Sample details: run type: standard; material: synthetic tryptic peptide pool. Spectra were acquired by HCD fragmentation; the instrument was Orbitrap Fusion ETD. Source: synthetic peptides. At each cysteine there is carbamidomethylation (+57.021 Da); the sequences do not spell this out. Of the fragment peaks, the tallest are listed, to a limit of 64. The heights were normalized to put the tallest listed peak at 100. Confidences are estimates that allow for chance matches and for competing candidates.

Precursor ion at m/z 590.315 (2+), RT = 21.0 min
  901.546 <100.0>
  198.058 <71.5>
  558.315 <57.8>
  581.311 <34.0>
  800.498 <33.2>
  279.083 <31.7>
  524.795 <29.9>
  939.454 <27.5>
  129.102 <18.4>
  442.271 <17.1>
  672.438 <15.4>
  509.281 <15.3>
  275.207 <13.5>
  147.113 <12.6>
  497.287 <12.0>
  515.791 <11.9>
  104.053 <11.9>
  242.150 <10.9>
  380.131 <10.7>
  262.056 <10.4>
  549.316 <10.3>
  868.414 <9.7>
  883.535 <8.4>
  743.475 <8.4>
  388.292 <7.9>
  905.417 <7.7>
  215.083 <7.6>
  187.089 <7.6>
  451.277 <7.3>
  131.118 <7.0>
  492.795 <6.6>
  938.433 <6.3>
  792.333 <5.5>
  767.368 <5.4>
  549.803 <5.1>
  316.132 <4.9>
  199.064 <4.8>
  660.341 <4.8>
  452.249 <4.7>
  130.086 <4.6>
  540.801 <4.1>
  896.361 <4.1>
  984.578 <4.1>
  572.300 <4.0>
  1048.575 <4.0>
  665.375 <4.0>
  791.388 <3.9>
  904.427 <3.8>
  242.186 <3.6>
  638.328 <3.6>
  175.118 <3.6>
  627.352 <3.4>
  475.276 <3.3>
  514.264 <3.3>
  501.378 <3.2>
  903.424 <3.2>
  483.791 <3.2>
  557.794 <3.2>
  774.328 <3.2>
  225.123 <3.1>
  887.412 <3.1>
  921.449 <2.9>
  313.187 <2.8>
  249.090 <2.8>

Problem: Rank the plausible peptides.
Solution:
#1 MM(ox)TGAGNILKK, probability 98%

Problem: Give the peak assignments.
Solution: M immonium = 104.053; y1-H2O = 129.102; y1-NH3 = 130.086; y1 = 147.113; b2-CH4SO = 215.083; internal LK = 242.186; internal M(ox)T = 249.090; y2 = 275.207; b2 = 279.083; b3-CH4SO = 316.132; b3 = 380.131; y3 = 388.292; y9-H2O^2 = 442.271; y9^2 = 451.277; y10-CH4SO^2 = 492.795; y4 = 501.378; y10-H2O^2 = 515.791; y10^2 = 524.795; p-CH4SO^2 = 558.315; p-H2O^2 = 581.311; y6 = 672.438; y7 = 743.475; b8-H2O = 774.328; b8 = 792.333; y8 = 800.498; y9-H2O = 883.535; b9-H2O = 887.412; y9 = 901.546; b9 = 905.417; y10-CH4SO = 984.578; y10 = 1048.575

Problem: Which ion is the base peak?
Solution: At m/z 901.546 the ion is y9, which denotes the last 9 residues (TGAGNILKK), charge 1+.

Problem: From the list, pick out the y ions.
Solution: y1, y2, y3, y4, y6, y7, y8, y9 and y10.

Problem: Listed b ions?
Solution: b2, b3, b8 and b9.